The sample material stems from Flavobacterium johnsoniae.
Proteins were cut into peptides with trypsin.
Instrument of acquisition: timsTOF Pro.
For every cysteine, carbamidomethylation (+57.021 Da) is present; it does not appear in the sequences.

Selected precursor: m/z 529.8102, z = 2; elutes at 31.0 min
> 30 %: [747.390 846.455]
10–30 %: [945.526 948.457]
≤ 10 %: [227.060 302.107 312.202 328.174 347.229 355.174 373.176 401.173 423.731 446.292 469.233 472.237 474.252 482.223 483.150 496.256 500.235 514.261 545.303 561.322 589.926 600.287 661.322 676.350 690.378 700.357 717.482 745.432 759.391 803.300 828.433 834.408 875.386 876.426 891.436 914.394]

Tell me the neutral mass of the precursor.
(m/z − 1.00728) × 2 = 1057.606 Da.

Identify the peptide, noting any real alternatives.
IVVGEDVLSK - confident, 99%

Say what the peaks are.
- 347.229: y3
- 423.731: y8++
- 446.292: y4
- 561.322: y5
- 747.390: y7
- 828.433: y8-H2O
- 846.455: y8
- 945.526: y9

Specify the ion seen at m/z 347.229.
m/z 347.229 is identified as y3, representing the last 3 residues (LSK), charge 1+.

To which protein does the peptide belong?
SusE outer membrane protein (SAMN05444388_101740, A0A1M5H7W5), residues 97 to 106.

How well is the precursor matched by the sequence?
Calculated m/z: 529.8082; error: +3.7 ppm.

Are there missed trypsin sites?
None were missed.